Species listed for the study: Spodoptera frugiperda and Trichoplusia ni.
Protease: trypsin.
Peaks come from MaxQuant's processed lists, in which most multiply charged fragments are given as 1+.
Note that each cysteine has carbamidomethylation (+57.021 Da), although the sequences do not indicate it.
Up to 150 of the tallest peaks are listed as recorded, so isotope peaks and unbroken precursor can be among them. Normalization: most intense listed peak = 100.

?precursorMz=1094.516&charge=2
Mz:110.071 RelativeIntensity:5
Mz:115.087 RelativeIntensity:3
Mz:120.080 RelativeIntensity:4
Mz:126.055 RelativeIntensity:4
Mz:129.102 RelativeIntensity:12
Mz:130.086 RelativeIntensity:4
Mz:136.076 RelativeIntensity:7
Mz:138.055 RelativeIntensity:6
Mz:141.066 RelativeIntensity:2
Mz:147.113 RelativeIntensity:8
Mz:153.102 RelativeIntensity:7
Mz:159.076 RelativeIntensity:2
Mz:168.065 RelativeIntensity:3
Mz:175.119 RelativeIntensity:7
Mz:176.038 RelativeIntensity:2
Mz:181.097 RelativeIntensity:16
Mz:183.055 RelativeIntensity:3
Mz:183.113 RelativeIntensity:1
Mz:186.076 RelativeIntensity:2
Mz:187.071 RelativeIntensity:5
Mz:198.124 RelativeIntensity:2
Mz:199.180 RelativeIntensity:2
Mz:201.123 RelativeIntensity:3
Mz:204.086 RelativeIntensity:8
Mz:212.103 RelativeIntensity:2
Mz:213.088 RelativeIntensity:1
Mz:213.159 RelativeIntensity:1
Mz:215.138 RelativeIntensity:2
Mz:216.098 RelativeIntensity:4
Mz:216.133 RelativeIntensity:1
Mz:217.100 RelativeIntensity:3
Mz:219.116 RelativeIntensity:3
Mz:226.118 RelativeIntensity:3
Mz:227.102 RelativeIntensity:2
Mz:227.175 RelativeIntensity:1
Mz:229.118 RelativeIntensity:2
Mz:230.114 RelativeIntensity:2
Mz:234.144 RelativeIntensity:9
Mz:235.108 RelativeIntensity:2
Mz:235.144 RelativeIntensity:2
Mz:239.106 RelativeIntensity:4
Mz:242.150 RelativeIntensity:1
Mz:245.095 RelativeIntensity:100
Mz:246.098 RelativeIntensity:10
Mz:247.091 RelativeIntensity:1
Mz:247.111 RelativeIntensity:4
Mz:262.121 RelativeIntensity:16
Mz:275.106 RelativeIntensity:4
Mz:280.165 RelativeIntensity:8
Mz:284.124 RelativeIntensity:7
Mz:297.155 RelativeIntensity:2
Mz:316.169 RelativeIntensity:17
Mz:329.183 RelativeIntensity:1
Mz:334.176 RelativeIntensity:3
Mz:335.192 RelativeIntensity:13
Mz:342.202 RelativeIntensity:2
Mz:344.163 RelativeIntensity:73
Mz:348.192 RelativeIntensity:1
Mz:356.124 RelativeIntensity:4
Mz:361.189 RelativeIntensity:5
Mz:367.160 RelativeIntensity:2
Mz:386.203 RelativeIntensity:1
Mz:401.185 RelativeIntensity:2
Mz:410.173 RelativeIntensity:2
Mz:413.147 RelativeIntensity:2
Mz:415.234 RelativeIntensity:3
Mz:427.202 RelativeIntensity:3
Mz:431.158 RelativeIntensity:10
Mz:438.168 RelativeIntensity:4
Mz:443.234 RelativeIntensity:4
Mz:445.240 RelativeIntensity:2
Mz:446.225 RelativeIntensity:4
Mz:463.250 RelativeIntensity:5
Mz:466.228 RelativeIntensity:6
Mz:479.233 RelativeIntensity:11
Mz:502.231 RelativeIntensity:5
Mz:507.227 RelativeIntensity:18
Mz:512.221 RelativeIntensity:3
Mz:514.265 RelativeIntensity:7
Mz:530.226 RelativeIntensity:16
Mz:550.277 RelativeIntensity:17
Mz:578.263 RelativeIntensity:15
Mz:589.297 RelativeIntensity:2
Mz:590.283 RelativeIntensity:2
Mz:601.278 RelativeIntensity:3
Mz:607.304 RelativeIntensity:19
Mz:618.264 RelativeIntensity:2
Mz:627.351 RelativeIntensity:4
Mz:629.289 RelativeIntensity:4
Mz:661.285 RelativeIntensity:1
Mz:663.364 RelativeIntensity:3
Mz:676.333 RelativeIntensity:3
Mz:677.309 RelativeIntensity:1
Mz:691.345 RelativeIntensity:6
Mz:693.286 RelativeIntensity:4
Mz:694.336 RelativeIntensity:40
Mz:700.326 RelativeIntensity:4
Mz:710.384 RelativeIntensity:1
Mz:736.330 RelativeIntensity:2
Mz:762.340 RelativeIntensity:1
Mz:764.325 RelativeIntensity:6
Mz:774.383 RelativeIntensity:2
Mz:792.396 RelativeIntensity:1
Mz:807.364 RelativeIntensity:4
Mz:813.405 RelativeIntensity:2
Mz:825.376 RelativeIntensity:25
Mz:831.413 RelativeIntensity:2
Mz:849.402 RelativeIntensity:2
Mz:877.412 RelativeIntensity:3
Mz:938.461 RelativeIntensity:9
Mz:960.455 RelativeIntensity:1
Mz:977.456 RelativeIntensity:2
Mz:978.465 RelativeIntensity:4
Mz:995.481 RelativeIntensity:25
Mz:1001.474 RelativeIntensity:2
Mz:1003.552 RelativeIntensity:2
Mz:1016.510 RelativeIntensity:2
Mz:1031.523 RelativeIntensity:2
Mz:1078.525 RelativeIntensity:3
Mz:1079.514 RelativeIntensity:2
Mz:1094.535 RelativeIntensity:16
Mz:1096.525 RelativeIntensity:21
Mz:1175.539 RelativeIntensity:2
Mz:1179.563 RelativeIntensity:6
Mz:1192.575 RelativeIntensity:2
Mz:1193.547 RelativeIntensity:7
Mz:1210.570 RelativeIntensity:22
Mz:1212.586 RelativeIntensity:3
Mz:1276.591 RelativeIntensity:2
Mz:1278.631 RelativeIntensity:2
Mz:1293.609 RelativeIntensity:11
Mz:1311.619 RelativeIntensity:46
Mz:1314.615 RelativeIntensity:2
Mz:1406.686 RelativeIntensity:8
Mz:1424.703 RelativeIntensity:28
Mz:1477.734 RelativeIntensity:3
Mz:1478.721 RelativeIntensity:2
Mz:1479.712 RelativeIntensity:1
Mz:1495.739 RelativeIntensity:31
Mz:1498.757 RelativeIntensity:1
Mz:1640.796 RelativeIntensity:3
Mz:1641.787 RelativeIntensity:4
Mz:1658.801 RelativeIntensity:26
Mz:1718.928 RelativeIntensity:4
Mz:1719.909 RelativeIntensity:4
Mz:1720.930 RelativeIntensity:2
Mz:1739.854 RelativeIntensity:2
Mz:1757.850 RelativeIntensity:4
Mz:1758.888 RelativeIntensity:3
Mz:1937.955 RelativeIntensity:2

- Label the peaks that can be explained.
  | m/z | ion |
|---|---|
| 245.095 | internal PM[+15.9949] |
| 344.163 | internal PM[+15.9949]V |
| 1311.619 | y13 |
| 694.336 | y7 |
| 1495.739 | y15 |
| 1424.703 | y14 |
| 1658.801 | y16 |
| 825.376 | y8 |
| 995.481 | y10 |
| 1210.570 | y12 |
| 1096.525 | y11 |
| 607.304 | y6 |
| 507.227 | internal PM[+15.9949]VY |
| 550.277 | y5 |
| 530.226 | b5 |
| 578.263 | internal PM[+15.9949]VYA |
| 335.192 | y3 |
| 129.102 | y1-H2O |
| 1293.609 | y13-H2O |
| 431.158 | b4 |
| 246.098 | internal PM[+15.9949] isotope |
| 938.461 | y9 |
| 234.144 | y2 |
| 147.113 | y1 |
| 1406.686 | y14-H2O |
| 136.076 | Imm-Y |
| 1193.547 | b11 |
| 284.124 | b3 |
| 764.325 | b7 |
| 691.345 | internal PM[+15.9949]VYAL |
| 466.228 | b5-CH4SO |
| 502.231 | a5 |
| 463.250 | y4 |
| 187.071 | b2 |
| 130.086 | y1-NH3 |
| 693.286 | b6 |
| 1641.787 | y16-NH3 |
| 247.111 | internal M[+15.9949]V |
| 216.098 | internal TN |
| 807.364 | y8-H2O |
| 700.326 | b7-CH4SO |
| 629.289 | b6-CH4SO |
| 978.465 | b9 |
| 446.225 | y4-NH3 |
| 1078.525 | y11-H2O |
| 217.100 | internal PM[+15.9949]-CO |
| 512.221 | b5-H2O |
| 334.176 | internal VYA |
| 1477.734 | y15-H2O |
| 1640.796 | y16-H2O |
| 877.412 | b8 |
| 219.116 | internal M[+15.9949]V-CO |
| 235.108 | internal YA |
| 1739.854 | y17-H2O |
| 1175.539 | b11-H2O |
| 212.103 | internal QT-H2O |
| 227.102 | internal EP |
| 445.240 | y4-H2O |
| 736.330 | a7 |
| 413.147 | b4-H2O |
| 159.076 | a2 |
| 590.283 | y6-NH3 |
| 1001.474 | y19++ |
| 367.160 | b4-CH4SO |
| 215.138 | internal LT |
| 589.297 | y6-H2O |
| 230.114 | internal QT |
| 1937.955 | y19-CH4SO |
| 410.173 | internal M[+15.9949]VY |
| 386.203 | internal NTGL |
| 960.455 | b9-H2O |
| 329.183 | internal LTN |
| 216.133 | y2-H2O |
| 677.309 | y7-NH3 |
| 348.192 | internal YAL |

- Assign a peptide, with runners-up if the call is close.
  1) GEPM[+15.9949]VYALTNTGLMSGSQTSK - very strong, 99%

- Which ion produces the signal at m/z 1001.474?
  m/z 1001.474 is labelled y19++, which refers to the last 19 residues (PMVYALTNTGLMSGSQTSK), charge 2+.

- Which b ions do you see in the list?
  b2, b3, b4, b5, b6, b7, b8, b9 and b11.

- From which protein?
  Aladin (LOC118271610, A0A9R0ELQ7, Spodoptera frugiperda), residues 347 to 367.